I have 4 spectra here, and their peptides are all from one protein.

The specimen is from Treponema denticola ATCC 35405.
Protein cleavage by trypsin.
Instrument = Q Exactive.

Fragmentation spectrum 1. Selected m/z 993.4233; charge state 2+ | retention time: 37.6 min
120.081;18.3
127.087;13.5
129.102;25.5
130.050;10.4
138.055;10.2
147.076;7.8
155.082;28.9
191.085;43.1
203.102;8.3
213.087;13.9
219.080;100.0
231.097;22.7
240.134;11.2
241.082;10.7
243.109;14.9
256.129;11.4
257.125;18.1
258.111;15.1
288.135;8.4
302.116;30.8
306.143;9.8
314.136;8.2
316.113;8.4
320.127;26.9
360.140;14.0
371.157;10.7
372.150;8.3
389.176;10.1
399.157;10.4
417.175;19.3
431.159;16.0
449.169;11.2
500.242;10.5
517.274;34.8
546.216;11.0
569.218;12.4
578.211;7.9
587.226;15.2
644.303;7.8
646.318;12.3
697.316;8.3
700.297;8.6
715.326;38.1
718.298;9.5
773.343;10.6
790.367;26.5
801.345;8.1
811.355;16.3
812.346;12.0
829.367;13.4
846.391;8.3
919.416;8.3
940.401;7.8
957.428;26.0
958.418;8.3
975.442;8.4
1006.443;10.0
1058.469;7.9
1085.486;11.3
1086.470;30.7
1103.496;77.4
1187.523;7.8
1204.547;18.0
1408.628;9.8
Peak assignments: 120.081 immonium F, 130.050 y1-NH3+, 147.076 y1+, 155.082 b2-CH4SO+, 191.085 a2+, 203.102 internal TE-CO, 213.087 internal TE-H2O, 219.080 b2+, 231.097 internal TE, 243.109 internal NQ, 256.129 b3-CH4SO+, 257.125 y2-H2O+, 258.111 y2-NH3+, 288.135 internal GFT-H2O, 302.116 b3-H2O+, 306.143 internal GFT, 314.136 internal PSE, 316.113 internal EEG, 320.127 b3+, 360.140 internal TEE, 371.157 internal PSEG, 372.150 y3-NH3+, 389.176 y3+, 431.159 b4-H2O+, 449.169 b4+, 500.242 y4-NH3+, 517.274 y4+, 578.211 b5+, 646.318 y5+, 773.343 y7-NH3+, 790.367 y7+, 919.416 y8+, 1006.443 y9+, 1085.486 y10-H2O+, 1086.470 y10-NH3+, 1103.496 y10+, 1187.523 y11-NH3+, 1204.547 y11+, 1408.628 y13+
Peptide candidates:
1. M[+15.9949]ATEEGFTPSEGSEKNQQ | almost certain

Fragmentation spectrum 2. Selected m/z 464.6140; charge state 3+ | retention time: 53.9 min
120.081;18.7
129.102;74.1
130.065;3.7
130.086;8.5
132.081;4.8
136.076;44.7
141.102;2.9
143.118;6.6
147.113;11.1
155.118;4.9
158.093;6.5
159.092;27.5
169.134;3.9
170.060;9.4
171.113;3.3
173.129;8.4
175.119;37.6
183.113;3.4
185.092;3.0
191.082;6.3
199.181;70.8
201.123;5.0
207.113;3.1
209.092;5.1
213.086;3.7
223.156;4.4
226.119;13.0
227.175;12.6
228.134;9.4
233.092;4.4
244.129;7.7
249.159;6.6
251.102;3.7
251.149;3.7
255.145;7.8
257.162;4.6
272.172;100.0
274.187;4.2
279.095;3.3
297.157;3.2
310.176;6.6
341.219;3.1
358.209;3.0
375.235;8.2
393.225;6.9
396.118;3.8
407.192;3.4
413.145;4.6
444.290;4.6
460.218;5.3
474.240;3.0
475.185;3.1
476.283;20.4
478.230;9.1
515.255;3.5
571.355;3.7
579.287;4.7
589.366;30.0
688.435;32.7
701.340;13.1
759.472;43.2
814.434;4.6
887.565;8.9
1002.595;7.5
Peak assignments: 136.076 immonium Y, 143.118 internal AV-CO, 158.093 y1-NH3+, 171.113 internal AV, 173.129 internal TV-CO, 175.119 y1+, 183.113 internal TV-H2O, 199.181 a2+, 201.123 internal TV, 227.175 b2+, 244.129 internal DK, 251.102 internal YD-CO, 257.162 y2-NH3+, 274.187 y2+, 279.095 internal YD, 358.209 y3-NH3+, 375.235 y3+, 407.192 internal YDK, 444.290 y8++, 476.283 y4+, 478.230 internal YDKA, 571.355 y5-H2O+, 589.366 y5+, 688.435 y6+, 759.472 y7+, 887.565 y8+, 1002.595 y9+
Peptide candidates:
1. IIYDKAVLTTVR | almost certain

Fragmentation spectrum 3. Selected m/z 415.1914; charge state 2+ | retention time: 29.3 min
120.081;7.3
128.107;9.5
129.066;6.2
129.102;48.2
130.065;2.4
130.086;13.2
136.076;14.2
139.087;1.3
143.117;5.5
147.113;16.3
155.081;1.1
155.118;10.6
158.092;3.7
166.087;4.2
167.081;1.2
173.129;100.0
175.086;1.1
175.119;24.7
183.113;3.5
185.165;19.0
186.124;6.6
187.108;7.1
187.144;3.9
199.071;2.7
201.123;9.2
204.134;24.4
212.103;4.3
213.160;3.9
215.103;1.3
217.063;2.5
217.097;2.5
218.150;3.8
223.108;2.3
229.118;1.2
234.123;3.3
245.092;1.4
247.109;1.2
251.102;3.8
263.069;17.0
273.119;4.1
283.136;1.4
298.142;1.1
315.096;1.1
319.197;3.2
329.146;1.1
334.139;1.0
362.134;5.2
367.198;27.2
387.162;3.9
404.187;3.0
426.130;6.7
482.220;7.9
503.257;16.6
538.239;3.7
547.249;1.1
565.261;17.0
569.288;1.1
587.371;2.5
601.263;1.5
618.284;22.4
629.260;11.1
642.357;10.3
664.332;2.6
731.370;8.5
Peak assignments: 129.102 y1-H2O+, 130.086 y1-NH3+, 136.076 immonium Y, 147.113 y1+, 173.129 a2+, 183.113 b2-H2O+, 186.124 y2-H2O+, 187.108 y2-NH3+, 201.123 b2+, 204.134 y2+, 247.109 internal VM[+15.9949], 263.069 internal M[+15.9949]D, 367.198 y3+, 426.130 internal M[+15.9949]DY, 482.220 y4+, 565.261 y5-CH4SO+, 629.260 y5+, 664.332 y6-CH4SO+
Peptide candidates:
1. TVM[+15.9949]DYGK | almost certain

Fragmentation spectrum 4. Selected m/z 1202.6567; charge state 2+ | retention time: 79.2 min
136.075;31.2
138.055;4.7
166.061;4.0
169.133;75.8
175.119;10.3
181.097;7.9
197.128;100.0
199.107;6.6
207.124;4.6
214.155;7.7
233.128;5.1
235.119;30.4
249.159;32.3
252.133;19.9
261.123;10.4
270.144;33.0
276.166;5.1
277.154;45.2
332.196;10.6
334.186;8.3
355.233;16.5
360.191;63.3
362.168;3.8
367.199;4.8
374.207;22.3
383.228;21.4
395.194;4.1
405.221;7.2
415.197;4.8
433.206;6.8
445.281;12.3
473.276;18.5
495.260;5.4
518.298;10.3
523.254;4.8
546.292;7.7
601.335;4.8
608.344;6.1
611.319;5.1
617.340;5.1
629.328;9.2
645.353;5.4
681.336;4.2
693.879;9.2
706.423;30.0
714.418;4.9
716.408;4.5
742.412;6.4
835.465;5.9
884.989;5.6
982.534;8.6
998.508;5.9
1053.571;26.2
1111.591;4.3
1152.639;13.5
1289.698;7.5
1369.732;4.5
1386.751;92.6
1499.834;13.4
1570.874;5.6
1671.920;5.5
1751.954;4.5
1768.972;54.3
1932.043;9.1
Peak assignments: 136.075 immonium Y, 169.133 internal PV-CO, 175.119 y1+, 181.097 internal PT-H2O, 197.128 internal PV, 199.107 internal PT, 207.124 internal PH-CO, 233.128 internal YP-CO, 235.119 internal PH, 249.159 a2+, 252.133 internal PTA-H2O, 261.123 internal YP, 270.144 internal PTA, 276.166 y2+, 277.154 b2+, 334.186 internal PHV, 360.191 internal YPV, 362.168 internal YPT, 374.207 b3+, 383.228 internal PTAL, 405.221 internal PHVA, 433.206 internal YPTA, 445.281 a4+, 473.276 b4+, 523.254 internal YPVY, 617.340 internal PTALPH, 629.328 internal PVYPTA, 645.353 y11++, 681.336 internal PHVAFE, 693.879 y12++, 706.423 y6+, 835.465 y7+, 884.989 y16++, 982.534 y8+, 1053.571 y9+, 1152.639 y10+, 1289.698 y11+, 1369.732 y12-NH3+, 1386.751 y12+, 1499.834 y13+, 1570.874 y14+, 1671.920 y15+, 1751.954 y16-NH3+, 1768.972 y16+, 1932.043 y17+
Peptide candidates:
1. LYPVYPTALPHVAFEGFLITR | almost certain

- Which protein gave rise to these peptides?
  Flagellar filament outer layer protein (flaA, Q73M00).

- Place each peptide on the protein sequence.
  TVMDYGK (50-56), LYPVYPTALPHVAFEGFLITR (243-263), IIYDKAVLTTVR (281-292), MATEEGFTPSEGSEKNQQ (332-349).

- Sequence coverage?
  The protein has 349 residues and they cover 58 of them (17%).